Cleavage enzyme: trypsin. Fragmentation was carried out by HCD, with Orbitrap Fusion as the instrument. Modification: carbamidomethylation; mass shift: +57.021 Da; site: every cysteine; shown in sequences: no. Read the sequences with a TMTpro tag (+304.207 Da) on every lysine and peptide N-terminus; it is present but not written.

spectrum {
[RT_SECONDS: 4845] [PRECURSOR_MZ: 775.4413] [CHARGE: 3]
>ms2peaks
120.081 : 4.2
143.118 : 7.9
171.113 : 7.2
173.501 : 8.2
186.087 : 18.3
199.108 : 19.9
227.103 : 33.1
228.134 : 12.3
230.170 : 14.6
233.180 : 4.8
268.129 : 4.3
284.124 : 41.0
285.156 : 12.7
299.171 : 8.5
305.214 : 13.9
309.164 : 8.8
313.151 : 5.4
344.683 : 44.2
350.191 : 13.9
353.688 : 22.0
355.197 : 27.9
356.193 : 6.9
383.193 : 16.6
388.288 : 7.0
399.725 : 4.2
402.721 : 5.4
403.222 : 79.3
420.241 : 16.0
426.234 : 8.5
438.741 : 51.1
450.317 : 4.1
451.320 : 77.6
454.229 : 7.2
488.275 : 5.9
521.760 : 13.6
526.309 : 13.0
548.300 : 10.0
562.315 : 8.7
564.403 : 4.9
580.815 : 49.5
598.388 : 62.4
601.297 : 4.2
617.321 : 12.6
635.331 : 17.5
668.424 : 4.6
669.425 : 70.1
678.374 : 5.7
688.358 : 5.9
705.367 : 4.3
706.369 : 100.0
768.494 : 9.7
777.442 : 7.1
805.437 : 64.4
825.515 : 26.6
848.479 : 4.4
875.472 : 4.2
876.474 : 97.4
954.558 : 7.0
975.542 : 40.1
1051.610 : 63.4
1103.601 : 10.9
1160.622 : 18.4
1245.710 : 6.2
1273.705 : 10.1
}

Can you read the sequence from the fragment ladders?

The precursor, m/z 775.4413 with charge state 3+, has neutral mass 2323.302 Da.

From a start of water plus a proton (19.018), the y ions read from the C-terminal end:
y1 451.320: +432.302 = K(+304.21)
y2 598.388: +147.068 = F
y3 669.425: +71.037 = A
y4 768.494: +99.069 = V
y5 825.515: +57.021 = G
y6 954.558: +129.043 = E
y7 1051.610: +97.052 = P
Step from the final y ion to the whole peptide (MH+): 1272.70 = a stretch of undetermined residues

b ladder, read from the N-terminal end, beginning with a proton (1.007):
b1 420.241: +419.234 = D with the terminal +304.21
b2 548.300: +128.059 = Q
b3 635.331: +87.031 = S
b4 706.369: +71.038 = A
b5 805.437: +99.068 = V
b6 876.474: +71.037 = A
b7 975.542: +99.068 = V
b8 1103.601: +128.059 = Q
b9 1160.622: +57.021 = G
b10 1273.705: +113.083 = L/I

Spectrum assigned to DQSAVAVQGLPEGVAFK (calc. 2323.303 Da). The masses do not tell L from I, so that choice is not read from the ladders.

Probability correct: 0.99
Marked peaks: b(4) at 706.369; b(6) at 876.474; y(1) at 451.320; y(3) at 669.425; b(5) at 805.437; y(7) at 1051.610; y(2) at 598.388; PEG internal at 284.124; b(7) at 975.542; PE internal at 227.103; y(5) at 825.515; PE-CO internal at 199.108; b(9) at 1160.622; QG internal at 186.087; b(3) at 635.331; PEGV internal at 383.193; b(1) at 420.241; intact tag at 305.214; y(7)++ at 526.309; VQG internal at 285.156; b(3)-H2O at 617.321; VQ internal at 228.134; b(8) at 1103.601; b(10) at 1273.705; b(2) at 548.300; y(4) at 768.494; AVQ internal at 299.171; AV-CO internal at 143.118; AV internal at 171.113; PEGVA internal at 454.229; a(5) at 777.442; y(6) at 954.558; AVQG internal at 356.193; a(10) at 1245.710; b(4)-H2O at 688.358; a(4) at 678.374; a(6) at 848.479; PEGVAF internal at 601.297; imm F at 120.081